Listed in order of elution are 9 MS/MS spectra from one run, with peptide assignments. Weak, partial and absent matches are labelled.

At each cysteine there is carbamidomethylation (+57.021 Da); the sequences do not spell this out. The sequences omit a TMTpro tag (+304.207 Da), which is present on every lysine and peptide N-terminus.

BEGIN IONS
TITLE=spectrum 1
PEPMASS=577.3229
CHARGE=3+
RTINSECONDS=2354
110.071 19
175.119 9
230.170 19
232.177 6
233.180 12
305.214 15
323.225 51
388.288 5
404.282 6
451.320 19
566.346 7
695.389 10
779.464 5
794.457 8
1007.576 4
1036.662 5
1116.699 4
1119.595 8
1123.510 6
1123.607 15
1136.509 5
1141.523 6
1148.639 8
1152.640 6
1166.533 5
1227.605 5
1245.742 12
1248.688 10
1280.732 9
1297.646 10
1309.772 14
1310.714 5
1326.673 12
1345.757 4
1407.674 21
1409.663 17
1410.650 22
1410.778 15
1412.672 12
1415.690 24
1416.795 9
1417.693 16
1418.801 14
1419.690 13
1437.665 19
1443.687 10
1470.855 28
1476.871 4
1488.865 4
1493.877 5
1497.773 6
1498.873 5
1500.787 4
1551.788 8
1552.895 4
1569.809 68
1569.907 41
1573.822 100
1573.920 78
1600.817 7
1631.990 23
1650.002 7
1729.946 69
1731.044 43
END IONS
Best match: no peptide assigned

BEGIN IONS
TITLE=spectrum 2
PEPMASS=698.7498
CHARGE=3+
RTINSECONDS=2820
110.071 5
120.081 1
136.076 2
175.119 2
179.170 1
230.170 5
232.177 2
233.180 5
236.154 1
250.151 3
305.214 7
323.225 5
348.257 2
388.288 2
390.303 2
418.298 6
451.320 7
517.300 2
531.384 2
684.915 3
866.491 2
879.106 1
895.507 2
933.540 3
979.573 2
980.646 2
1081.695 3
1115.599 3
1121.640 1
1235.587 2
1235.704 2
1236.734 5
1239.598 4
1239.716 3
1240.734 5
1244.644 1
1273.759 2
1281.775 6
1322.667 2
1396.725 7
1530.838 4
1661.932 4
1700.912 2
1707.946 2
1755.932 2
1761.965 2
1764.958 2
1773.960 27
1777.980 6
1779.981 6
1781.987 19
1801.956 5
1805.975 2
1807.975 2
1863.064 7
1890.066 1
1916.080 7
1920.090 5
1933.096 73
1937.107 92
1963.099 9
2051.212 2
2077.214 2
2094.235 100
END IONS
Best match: LKETAENNLK, carrying a sodium ion in place of a proton (+21.982 Da) at an undetermined site, probability 40%; or another sequence or form, probability 60%
What each peak is:
* 2094.235 = precursor+
* 451.320 = y1+
* 305.214 = whole tag
* 418.298 = b1+
* 1530.838 = b8+
* 1115.599 = y7+
* 390.303 = a1+
* 1244.644 = y8+

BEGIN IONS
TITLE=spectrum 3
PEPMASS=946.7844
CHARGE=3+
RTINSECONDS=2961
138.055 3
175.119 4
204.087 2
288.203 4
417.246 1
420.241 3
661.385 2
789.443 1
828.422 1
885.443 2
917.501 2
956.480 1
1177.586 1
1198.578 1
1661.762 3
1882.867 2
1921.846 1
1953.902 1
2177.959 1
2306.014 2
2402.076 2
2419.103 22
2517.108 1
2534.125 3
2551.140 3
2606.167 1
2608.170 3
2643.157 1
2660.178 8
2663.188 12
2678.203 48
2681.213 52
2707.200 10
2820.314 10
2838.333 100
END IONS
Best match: no peptide assigned

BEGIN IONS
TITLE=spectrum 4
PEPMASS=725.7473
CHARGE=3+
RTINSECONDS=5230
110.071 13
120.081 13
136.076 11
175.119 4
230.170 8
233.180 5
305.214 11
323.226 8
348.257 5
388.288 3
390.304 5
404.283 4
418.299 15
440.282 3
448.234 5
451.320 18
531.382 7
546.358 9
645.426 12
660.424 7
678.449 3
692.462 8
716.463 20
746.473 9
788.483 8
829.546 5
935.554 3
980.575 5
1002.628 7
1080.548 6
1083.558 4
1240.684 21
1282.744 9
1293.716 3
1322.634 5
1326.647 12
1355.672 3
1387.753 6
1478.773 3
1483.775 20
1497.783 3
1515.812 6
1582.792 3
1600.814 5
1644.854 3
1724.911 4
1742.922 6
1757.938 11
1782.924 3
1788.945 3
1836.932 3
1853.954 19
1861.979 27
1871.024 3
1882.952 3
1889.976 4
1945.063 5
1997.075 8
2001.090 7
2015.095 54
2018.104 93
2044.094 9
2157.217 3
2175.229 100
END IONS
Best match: ILEQFPGGSIDLQK plus a sodium ion in place of a proton (+21.982 Da), site not determined, probability 90%
What each peak is:
* 2175.229 = precursor+
* 1240.684 = y9+
* 1483.775 = b11+
* 451.320 = y1+
* 418.299 = b1+
* 120.081 = immonium F
* 305.214 = whole tag
* 1757.938 = y13+
* 788.483 = b4+
* 692.462 = y3+
* 660.424 = b3+
* 531.382 = b2+
* 1515.812 = y11+
* 1387.753 = y10+
* 390.304 = a1+
* 1724.911 = b13+
* 935.554 = b5+
* 1644.854 = y12+

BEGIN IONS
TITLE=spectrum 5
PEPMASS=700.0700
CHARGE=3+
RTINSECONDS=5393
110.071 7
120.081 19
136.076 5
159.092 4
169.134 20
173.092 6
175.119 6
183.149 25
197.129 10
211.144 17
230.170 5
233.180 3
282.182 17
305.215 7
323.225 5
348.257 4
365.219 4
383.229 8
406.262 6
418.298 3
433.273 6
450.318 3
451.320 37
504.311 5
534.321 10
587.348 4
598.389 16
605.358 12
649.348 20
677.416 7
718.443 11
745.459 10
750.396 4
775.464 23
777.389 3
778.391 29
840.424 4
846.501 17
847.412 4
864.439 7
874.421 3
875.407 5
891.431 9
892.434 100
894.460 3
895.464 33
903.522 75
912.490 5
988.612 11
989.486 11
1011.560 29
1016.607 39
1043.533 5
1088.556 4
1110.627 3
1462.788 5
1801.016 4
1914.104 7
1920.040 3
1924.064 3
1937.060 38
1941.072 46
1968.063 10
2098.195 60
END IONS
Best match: no reliable match

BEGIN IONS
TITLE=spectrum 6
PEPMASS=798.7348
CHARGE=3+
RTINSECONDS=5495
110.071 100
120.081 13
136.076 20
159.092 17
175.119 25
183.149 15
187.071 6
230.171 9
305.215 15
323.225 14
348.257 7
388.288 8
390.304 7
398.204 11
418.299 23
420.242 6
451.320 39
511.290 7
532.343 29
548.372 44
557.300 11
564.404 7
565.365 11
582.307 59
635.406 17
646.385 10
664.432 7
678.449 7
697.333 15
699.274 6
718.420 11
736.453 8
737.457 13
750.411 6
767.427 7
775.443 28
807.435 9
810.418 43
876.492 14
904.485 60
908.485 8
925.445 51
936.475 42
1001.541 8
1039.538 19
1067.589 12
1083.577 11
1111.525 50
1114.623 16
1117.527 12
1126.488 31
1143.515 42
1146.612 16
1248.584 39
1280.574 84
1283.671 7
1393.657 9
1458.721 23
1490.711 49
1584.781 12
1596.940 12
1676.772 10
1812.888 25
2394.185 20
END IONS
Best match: LNWGEPIHW[Dioxidation]DLDMYIR, probability 85%; or another sequence or form, probability 15%
Molecular formula: C104[13C]7H161N25[15N]2O30S; Precursor mass error: +1.1 ppm; Bonds covered: 13 of 15
What each peak is:
* 110.071 = immonium H
* 1280.574 = y9+
* 904.485 = b5+
* 582.307 = y4+
* 925.445 = y7+
* 1490.711 = y11+
* 810.418 = y6+
* 1143.515 = y8+
* 1126.488 = y8-NH3+
* 532.343 = b2+
* 775.443 = b4+
* 175.119 = y1+
* 1812.888 = b12+
* 418.299 = b1+
* 2394.185 = precursor+
* 136.076 = immonium Y
* 159.092 = immonium W
* 1114.623 = b7+
* 697.333 = y5+
* 305.215 = whole tag
* 876.492 = a5+
* 1584.781 = b10+
* 718.420 = b3+
* 1676.772 = y13+
* 1393.657 = y10+
* 1001.541 = b6+
* 390.304 = a1+
* 187.071 = int. GE

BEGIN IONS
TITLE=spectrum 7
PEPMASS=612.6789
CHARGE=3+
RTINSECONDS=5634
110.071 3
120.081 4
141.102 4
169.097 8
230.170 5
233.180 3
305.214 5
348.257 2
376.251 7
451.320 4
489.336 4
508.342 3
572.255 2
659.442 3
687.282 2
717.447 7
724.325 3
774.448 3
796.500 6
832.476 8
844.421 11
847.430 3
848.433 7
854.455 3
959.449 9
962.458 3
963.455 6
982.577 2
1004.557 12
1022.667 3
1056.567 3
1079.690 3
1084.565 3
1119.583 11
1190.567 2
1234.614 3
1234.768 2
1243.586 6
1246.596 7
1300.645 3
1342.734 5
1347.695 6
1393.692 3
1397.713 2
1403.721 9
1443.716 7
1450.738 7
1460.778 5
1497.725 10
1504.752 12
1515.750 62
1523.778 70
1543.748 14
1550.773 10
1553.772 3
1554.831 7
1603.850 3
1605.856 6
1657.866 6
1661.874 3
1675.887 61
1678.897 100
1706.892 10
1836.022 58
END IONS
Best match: AILDDMVMLGK with a sodium ion in place of a proton (+21.982 Da); the site is not settled, probability 40%; or another sequence or form, probability 60%
What each peak is:
* 1836.022 = precursor+
* 1119.583 = y7+
* 717.447 = b4+
* 376.251 = b1+
* 1347.695 = y9+
* 1460.778 = y10+
* 305.214 = whole tag
* 451.320 = y1+
* 489.336 = b2+
* 1234.614 = y8+
* 508.342 = y2+
* 1084.565 = b7+
* 854.455 = b5+
* 1056.567 = a7+
* 348.257 = a1+
* 982.577 = y6+

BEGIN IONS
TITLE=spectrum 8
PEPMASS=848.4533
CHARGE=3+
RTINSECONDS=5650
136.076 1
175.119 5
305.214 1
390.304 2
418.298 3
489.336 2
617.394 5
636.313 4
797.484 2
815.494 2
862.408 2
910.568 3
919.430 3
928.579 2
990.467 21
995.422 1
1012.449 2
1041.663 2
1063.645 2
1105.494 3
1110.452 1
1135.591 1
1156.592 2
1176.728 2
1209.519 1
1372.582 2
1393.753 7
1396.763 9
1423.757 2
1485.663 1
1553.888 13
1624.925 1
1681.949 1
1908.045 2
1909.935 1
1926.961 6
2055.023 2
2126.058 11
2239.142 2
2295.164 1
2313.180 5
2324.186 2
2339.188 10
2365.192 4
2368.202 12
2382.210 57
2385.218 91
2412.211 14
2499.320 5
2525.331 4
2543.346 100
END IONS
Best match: none found

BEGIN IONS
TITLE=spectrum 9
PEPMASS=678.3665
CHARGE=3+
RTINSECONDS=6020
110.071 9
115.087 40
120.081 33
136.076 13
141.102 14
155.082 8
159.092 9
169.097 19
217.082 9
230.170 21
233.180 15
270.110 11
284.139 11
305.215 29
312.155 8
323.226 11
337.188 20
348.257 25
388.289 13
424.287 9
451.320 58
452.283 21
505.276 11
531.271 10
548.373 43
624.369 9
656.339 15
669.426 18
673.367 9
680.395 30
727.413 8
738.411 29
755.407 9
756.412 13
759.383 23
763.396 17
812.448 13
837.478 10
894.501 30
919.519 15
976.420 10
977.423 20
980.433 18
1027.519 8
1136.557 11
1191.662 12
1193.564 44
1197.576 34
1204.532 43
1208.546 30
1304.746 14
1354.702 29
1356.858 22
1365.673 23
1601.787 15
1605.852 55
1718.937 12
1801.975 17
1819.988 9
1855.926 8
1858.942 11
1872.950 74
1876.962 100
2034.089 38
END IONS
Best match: FLDTAFDLDAFK with a sodium ion in place of a proton (+21.982 Da) (unlocalised), probability 40%; or another sequence or form, probability 60%
What each peak is:
* 451.320 = y1+
* 120.081 = immonium F
* 680.395 = b3+
* 305.215 = whole tag
* 452.283 = b1+
* 669.426 = y3+
* 1136.557 = b7+
* 424.287 = a1+

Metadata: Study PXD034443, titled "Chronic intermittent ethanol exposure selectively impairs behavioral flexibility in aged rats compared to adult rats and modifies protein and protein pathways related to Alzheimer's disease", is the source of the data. Taxonomy: Rattus norvegicus. Conditions of this sample: material: hippocampus; time: aged (70 weeks old at start); tmt mix: ethanol gavage and water gavage rats; fraction: 9. The peptides result from digestion with trypsin. These spectra were measured on Q Exactive HF.